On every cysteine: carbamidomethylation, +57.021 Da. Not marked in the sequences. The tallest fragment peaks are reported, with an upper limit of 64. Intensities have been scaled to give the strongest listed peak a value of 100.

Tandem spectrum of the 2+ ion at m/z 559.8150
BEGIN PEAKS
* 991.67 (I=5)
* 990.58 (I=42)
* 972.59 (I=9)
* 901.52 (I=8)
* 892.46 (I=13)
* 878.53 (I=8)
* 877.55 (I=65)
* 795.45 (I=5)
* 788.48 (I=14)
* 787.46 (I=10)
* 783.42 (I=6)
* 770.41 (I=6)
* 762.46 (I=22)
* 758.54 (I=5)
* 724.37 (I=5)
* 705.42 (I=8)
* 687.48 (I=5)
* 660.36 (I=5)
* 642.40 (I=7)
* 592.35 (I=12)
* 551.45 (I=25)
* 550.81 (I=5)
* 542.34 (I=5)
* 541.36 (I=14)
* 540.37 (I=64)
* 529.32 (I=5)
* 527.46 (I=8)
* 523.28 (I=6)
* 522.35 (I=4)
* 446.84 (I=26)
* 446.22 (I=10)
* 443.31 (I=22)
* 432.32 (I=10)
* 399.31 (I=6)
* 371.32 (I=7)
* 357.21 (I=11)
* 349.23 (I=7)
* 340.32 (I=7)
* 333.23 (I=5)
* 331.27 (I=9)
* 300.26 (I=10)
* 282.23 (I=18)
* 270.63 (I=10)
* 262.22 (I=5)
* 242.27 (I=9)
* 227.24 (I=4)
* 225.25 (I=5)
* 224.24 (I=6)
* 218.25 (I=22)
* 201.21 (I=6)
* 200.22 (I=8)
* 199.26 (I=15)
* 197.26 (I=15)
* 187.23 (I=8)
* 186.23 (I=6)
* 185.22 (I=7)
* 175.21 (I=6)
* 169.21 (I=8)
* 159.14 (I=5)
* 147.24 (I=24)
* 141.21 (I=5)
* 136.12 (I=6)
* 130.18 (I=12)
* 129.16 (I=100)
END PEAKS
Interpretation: KLDGLCTLAK, probability 99%
Elemental formula: C48H87N13O15S
Calculated mass: 1117.6165 Da
Intensity explained: 48%
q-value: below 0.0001
Fragment ions: y1 (147.24); y2 (218.25); y3 (331.27); y4 (432.32); y5 (592.35); y6 (705.42); y7 (762.46); y8 (877.55); y9 (990.58); b2 (242.27); b3 (357.21); b5 (527.46); b7 (788.48); b8 (901.52); b9 (972.59); y1-H2O (129.16); b2-H2O (224.24); b3-NH3 (340.32); b7-H2O (770.41); y8 iso1 (878.53); y9 iso1 (991.67)

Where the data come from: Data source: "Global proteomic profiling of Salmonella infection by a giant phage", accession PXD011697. Conditions of this sample: organism: Salmonella enterica serovar Typhimurium; material: cells; medium: M9CA medium with glucose. The proteins were cleaved with trypsin. Tandem mass spectra were obtained on Orbitrap Fusion Lumos. Low-resolution MS/MS; allow 0.5 m/z on fragment masses.